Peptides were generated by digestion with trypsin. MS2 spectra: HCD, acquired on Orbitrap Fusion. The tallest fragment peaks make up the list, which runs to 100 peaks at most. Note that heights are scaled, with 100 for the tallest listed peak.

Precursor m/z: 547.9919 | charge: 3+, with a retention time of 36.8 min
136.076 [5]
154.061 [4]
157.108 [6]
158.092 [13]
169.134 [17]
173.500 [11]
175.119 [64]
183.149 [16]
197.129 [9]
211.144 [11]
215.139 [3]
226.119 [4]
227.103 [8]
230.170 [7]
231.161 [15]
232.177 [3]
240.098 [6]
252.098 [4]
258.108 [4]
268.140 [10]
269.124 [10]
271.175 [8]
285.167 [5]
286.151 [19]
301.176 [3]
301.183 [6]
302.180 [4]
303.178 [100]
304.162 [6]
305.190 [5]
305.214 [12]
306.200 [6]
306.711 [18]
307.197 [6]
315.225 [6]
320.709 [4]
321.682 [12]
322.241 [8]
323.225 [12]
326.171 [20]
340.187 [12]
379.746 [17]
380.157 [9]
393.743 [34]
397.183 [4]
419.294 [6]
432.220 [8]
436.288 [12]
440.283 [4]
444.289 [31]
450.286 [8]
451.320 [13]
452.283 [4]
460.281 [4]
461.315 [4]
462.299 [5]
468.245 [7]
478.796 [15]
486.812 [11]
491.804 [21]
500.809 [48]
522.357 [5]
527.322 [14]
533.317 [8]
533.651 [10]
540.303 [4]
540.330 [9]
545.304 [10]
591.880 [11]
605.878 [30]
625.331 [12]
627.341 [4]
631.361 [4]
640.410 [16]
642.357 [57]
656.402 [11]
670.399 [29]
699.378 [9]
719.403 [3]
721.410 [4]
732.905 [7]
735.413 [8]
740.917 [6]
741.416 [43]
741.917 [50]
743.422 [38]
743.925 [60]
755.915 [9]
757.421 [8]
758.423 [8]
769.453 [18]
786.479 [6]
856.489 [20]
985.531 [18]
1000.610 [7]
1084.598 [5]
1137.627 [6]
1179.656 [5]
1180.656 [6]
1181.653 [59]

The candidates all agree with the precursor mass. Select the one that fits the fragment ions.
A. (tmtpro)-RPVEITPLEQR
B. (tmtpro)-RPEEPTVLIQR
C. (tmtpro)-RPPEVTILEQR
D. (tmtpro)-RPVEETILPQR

A, sequence (tmtpro)-RPVEITPLEQR.

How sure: very strong, 99%
Interpreted peaks:
y1-H2O	157.108
y1-NH3	158.092
int. PV-CO	169.134
y1	175.119
int. PL-CO	183.149
int. PV	197.129
int. PL	211.144
int. IT	215.139
b1++	231.161
int. EQ-H2O	240.098
int. EQ	258.108
b2-NH3++	271.175
y2-H2O	285.167
y2-NH3	286.151
y2	303.178
whole tag	305.214
b3-NH3++	320.709
y5++	321.682
int. PVE	326.171
int. PLE	340.187
b4++	393.743
y3	432.220
b5++	450.286
b1	461.315
int. PLEQ	468.245
b6-H2O++	491.804
b6++	500.809
int. PVEIT	540.303
b7-H2O++	540.330
y4	545.304
b8++	605.878
y5-NH3	625.331
b3-NH3	640.410
y5	642.357
b9++	670.399
b4-NH3	769.453
b4	786.479
y7	856.489
y8	985.531
b6	1000.610
y9	1084.598
y10	1181.653